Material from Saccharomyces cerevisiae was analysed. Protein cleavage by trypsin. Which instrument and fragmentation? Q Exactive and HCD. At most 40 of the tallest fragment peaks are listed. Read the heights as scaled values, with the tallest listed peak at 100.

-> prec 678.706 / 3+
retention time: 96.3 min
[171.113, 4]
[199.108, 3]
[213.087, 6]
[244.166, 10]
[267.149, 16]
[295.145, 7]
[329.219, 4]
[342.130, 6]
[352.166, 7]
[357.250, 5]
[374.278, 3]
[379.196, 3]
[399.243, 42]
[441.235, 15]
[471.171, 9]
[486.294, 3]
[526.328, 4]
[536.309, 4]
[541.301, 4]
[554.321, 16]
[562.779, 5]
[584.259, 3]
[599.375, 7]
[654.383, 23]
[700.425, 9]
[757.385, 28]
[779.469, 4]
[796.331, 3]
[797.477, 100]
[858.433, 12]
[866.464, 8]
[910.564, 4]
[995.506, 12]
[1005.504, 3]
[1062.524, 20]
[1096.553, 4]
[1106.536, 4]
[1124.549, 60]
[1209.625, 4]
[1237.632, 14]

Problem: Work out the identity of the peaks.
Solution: {"244.17": "y2", "357.25": "y3", "486.29": "y4", "599.38": "y5", "700.43": "y6", "797.48": "y7", "399.24": "y7²⁺", "910.56": "y8", "329.22": "b3", "541.30": "b5", "654.38": "b6", "866.46": "b8", "995.51": "b9", "1124.55": "b10", "562.78": "b10²⁺", "1237.63": "b11", "779.47": "y7-H2O", "1106.54": "b10-H2O", "1096.55": "a10", "171.11": "int(PT-CO)", "199.11": "int(PT)", "213.09": "int(PD)", "342.13": "int(PDE)", "441.24": "int(EIPT)", "471.17": "int(PDEE)", "554.32": "int(PTLEL)", "584.26": "int(PDEEI)"}

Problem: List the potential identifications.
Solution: KLSPDLPDEEIPTLELPK (99%)

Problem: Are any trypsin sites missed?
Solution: 1 (after K1).